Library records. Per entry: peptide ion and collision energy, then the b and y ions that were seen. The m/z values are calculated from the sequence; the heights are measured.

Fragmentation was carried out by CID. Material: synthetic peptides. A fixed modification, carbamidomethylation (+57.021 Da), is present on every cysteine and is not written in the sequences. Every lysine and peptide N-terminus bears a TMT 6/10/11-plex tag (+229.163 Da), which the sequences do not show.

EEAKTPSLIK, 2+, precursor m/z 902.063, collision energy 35
• mz 359.213 i 10 annotation b1
• mz 376.276 i 38 annotation y1
• mz 488.255 i 19 annotation b2
• mz 489.360 i 26 annotation y2
• mz 509.303 i 2 annotation b5²⁺
• mz 557.829 i 2 annotation b6²⁺
• mz 559.292 i 6 annotation b3
• mz 601.345 i 12 annotation b7²⁺
• mz 602.444 i 14 annotation y3
• mz 622.921 i 14 annotation y7²⁺
• mz 658.439 i 49 annotation y8²⁺
• mz 689.476 i 6 annotation y4
• mz 714.429 i 28 annotation b9²⁺
• mz 722.961 i 59 annotation y9²⁺
• mz 786.529 i 100 annotation y5
• mz 887.576 i 33 annotation y6
• mz 916.550 i 37 annotation b4
• mz 1017.598 i 48 annotation b5
• mz 1114.651 i 2 annotation b6
• mz 1201.683 i 9 annotation b7
• mz 1244.834 i 12 annotation y7
• mz 1314.767 i 31 annotation b8
• mz 1315.871 i 35 annotation y8
• mz 1427.851 i 52 annotation b9
• mz 1444.914 i 16 annotation y9

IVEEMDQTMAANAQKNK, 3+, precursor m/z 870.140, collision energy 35
• mz 343.254 i 20 annotation b1
• mz 376.276 i 21 annotation y1
• mz 424.292 i 2 annotation y3²⁺
• mz 442.323 i 14 annotation b2
• mz 488.321 i 8 annotation y4²⁺
• mz 490.319 i 19 annotation y2
• mz 523.840 i 11 annotation y5²⁺
• mz 571.365 i 21 annotation b3
• mz 580.861 i 19 annotation y6²⁺
• mz 616.380 i 14 annotation y7²⁺
• mz 651.898 i 22 annotation y8²⁺
• mz 700.408 i 25 annotation b4
• mz 717.419 i 15 annotation y9²⁺
• mz 767.942 i 12 annotation y10²⁺
• mz 831.448 i 70 annotation b5
• mz 847.577 i 44 annotation y3
• mz 889.485 i 9 annotation y12²⁺
• mz 946.475 i 71 annotation b6
• mz 955.005 i 24 annotation y13²⁺
• mz 975.635 i 20 annotation y4
• mz 1019.527 i 28 annotation y14²⁺
• mz 1046.672 i 20 annotation y5
• mz 1060.050 i 24 annotation b15²⁺
• mz 1074.534 i 17 annotation b7
• mz 1084.048 i 32 annotation y15²⁺
• mz 1117.072 i 9 annotation b16²⁺
• mz 1133.582 i 100 annotation y16²⁺
• mz 1160.715 i 24 annotation y6
• mz 1175.582 i 15 annotation b8
• mz 1231.752 i 22 annotation y7
• mz 1302.789 i 6 annotation y8
• mz 1306.622 i 7 annotation b9
• mz 1377.659 i 8 annotation b10
• mz 1433.830 i 6 annotation y9
• mz 1448.696 i 9 annotation b11
• mz 1534.878 i 3 annotation y10
• mz 1562.739 i 5 annotation b12
• mz 1633.776 i 2 annotation b13
• mz 1761.835 i 1 annotation b14
• mz 1777.963 i 1 annotation y12

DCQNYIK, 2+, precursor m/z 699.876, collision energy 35
• mz 345.197 i 46 annotation b1
• mz 376.276 i 100 annotation y1
• mz 447.766 i 1 annotation y5²⁺
• mz 489.360 i 48 annotation y2
• mz 505.228 i 20 annotation b2
• mz 527.781 i 1 annotation y6²⁺
• mz 633.286 i 26 annotation b3
• mz 652.423 i 37 annotation y3
• mz 747.329 i 43 annotation b4
• mz 766.466 i 36 annotation y4
• mz 894.525 i 16 annotation y5
• mz 910.393 i 76 annotation b5
• mz 1023.477 i 68 annotation b6
• mz 1054.555 i 48 annotation y6

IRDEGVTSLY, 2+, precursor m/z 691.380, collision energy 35
• mz 295.165 i 6 annotation y2
• mz 343.254 i 2 annotation b1
• mz 400.727 i 3 annotation b5²⁺
• mz 450.261 i 7 annotation b6²⁺
• mz 483.245 i 4 annotation y4
• mz 499.355 i 2 annotation b2
• mz 500.785 i 15 annotation b7²⁺
• mz 520.256 i 2 annotation y9²⁺
• mz 544.301 i 81 annotation b8²⁺
• mz 600.843 i 100 annotation b9²⁺
• mz 614.382 i 34 annotation b3
• mz 743.425 i 5 annotation b4
• mz 768.377 i 7 annotation y7
• mz 800.446 i 3 annotation b5
• mz 883.404 i 1 annotation y8
• mz 899.515 i 16 annotation b6
• mz 1000.562 i 9 annotation b7
• mz 1039.505 i 4 annotation y9
• mz 1087.594 i 17 annotation b8
• mz 1200.679 i 6 annotation b9

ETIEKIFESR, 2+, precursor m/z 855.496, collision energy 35
• mz 262.151 i 42 annotation y2
• mz 359.213 i 31 annotation b1
• mz 391.194 i 6 annotation y3
• mz 460.260 i 25 annotation b2
• mz 504.806 i 20 annotation y6²⁺
• mz 530.326 i 22 annotation b5²⁺
• mz 538.262 i 19 annotation y4
• mz 569.327 i 4 annotation y7²⁺
• mz 573.345 i 24 annotation b3
• mz 586.868 i 28 annotation b6²⁺
• mz 625.869 i 8 annotation y8²⁺
• mz 651.346 i 20 annotation y5
• mz 660.402 i 34 annotation b7²⁺
• mz 676.393 i 89 annotation y9²⁺
• mz 702.387 i 61 annotation b4
• mz 724.924 i 70 annotation b8²⁺
• mz 768.440 i 58 annotation b9²⁺
• mz 1008.604 i 69 annotation y6
• mz 1059.645 i 36 annotation b5
• mz 1137.646 i 35 annotation y7
• mz 1172.729 i 26 annotation b6
• mz 1250.731 i 19 annotation y8
• mz 1319.797 i 19 annotation b7
• mz 1351.778 i 44 annotation y9
• mz 1448.840 i 100 annotation b8
• mz 1535.872 i 30 annotation b9

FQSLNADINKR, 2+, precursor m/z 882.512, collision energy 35
• mz 377.239 i 11 annotation b1
• mz 473.288 i 3 annotation y6²⁺
• mz 505.297 i 14 annotation b2
• mz 530.309 i 2 annotation y7²⁺
• mz 532.377 i 4 annotation y2
• mz 586.851 i 5 annotation y8²⁺
• mz 592.329 i 10 annotation b3
• mz 630.367 i 3 annotation y9²⁺
• mz 646.420 i 15 annotation y3
• mz 694.396 i 15 annotation y10²⁺
• mz 705.413 i 13 annotation b4
• mz 759.504 i 100 annotation y4
• mz 795.456 i 34 annotation b10²⁺
• mz 819.456 i 22 annotation b5
• mz 890.493 i 8 annotation b6
• mz 945.568 i 11 annotation y6
• mz 1005.520 i 91 annotation b7
• mz 1059.611 i 13 annotation y7
• mz 1118.604 i 6 annotation b8
• mz 1172.695 i 9 annotation y8
• mz 1232.647 i 6 annotation b9
• mz 1259.727 i 20 annotation y9
• mz 1387.786 i 8 annotation y10
• mz 1589.905 i 14 annotation b10